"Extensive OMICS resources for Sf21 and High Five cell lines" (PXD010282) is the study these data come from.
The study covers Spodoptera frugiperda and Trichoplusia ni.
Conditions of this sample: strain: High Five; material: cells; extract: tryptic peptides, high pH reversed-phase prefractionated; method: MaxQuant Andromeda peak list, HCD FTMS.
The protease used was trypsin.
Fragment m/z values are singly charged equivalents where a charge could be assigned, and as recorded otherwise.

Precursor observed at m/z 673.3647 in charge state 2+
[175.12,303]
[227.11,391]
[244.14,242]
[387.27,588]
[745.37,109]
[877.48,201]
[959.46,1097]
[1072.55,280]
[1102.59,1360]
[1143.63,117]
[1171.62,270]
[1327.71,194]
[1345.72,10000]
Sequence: SRPQFEVDLVR
How sure: 0.99
Runners-up: nothing close
Mass error: -0.1 ppm | Cleavages seen: 6 of 10 | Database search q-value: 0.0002 | Order not shown by the fragments: S1-R2, P3-Q4, F5-E6, V7-D8
Annotation: 175.12 y1 | 227.11 b2-NH3 | 244.14 b2 | 387.27 y3 | 745.37 b6 | 877.48 y7 | 959.46 b8 | 1072.55 b9 | 1102.59 y9 | 1171.62 b10 | 1345.72 prec